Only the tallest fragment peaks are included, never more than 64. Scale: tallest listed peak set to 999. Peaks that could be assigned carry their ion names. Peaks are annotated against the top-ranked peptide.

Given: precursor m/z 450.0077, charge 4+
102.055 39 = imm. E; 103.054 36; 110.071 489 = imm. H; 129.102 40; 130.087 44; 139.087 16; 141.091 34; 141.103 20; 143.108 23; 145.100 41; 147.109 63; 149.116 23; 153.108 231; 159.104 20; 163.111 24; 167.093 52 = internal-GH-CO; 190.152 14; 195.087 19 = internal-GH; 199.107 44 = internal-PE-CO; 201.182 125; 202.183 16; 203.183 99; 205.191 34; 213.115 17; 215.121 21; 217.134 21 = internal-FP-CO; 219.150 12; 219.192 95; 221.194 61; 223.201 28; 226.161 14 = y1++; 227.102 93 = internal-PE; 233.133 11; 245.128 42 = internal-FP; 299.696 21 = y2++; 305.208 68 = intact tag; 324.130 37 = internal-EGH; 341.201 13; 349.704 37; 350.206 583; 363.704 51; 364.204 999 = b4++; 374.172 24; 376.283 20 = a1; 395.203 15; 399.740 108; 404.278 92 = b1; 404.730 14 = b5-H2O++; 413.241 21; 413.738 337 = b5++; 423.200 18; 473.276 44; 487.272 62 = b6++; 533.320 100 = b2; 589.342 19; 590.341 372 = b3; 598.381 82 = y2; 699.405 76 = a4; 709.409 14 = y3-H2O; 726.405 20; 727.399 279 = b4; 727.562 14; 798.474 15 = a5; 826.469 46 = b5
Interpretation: [iTRAQ8plex]-VEGHVFPEFK[iTRAQ8plex], 0.99
Formula: C71[13C]14H129N19[15N]2O21; Calculated mass: 1796.0082 Da; Precursor error: -3.6 ppm; Intensity explained: 62%; Backbone bonds with an ion: 8 of 9; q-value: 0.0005; Protein: Hepatocyte growth factor-regulated tyrosine kinase substrate (HGS, A0A8C2S6L2); Protein's organism: Capra hircus; Residues the ladder does not order: P7-E8

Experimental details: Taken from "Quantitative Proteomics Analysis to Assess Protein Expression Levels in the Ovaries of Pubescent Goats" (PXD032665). Sample organism: Capra hircus. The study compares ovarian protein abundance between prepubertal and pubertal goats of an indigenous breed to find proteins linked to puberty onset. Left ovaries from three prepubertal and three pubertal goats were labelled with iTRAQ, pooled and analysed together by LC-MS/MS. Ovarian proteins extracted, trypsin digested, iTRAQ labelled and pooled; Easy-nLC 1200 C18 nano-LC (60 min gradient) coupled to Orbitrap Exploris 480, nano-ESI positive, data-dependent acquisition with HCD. Recorded for this sample: strain: Anhui white goat; material: ovary; itraq mix: prepubertal and pubertal ovaries. The peptides come from proteins digested with trypsin.